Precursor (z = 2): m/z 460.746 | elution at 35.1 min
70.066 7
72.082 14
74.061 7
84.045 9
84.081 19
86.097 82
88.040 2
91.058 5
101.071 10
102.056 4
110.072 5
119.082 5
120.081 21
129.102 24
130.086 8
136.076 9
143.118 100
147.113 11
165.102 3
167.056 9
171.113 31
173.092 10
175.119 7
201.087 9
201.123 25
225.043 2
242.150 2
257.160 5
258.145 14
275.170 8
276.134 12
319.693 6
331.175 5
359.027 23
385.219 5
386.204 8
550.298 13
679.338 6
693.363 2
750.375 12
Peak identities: y1 (147.113) | y2 (275.170) | y4 (550.298) | y5 (679.338) | y6 (750.375) | b2 (171.113) | b3 (242.150) | y1-H2O (129.102) | y1-NH3 (130.086) | y2-H2O (257.160) | y2-NH3 (258.145) | y3-H2O (385.219) | y3-NH3 (386.204) | y5-H2O²⁺ (331.175) | a2 (143.118) | int. AE-CO (173.092) | int. AE (201.087) | int. FQ (276.134) | immonium E-H2O (84.045) | immonium K-NH3 (84.081) | immonium L/I (86.097) | immonium Q (101.071) | immonium E (102.056) | immonium F (120.081)
Ranked matches:
1. GLAEFQQK - 99%
Chemical formula: C41H65N11O13; Calculated monoisotopic mass: 919.4763 Da; Intensity explained: 76%; Bond coverage: 5 of 7; Protein: ATP synthase subunit delta', mitochondrial (At5g47030, Q96252); Position in protein: 167-174; Taxon: Arabidopsis thaliana

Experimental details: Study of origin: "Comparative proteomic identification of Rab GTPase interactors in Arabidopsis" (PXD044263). Species sampled: Arabidopsis thaliana. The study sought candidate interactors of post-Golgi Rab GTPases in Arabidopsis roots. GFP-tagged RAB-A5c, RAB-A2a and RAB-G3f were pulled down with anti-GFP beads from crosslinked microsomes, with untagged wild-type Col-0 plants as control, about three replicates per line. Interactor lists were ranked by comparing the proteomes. The sample: strain: Col-0; material: roots; treatment: naphthyl acetic acid; dose: 5 µM; time: 3 days after treatment (17 days growth); medium: 0.3x Murashige and Skoog, 1% sucrose, liquid; extract: anti-GFP co-immunoprecipitation of crosslinked microsomes. The proteins were cleaved with trypsin. Acquired on Q Exactive.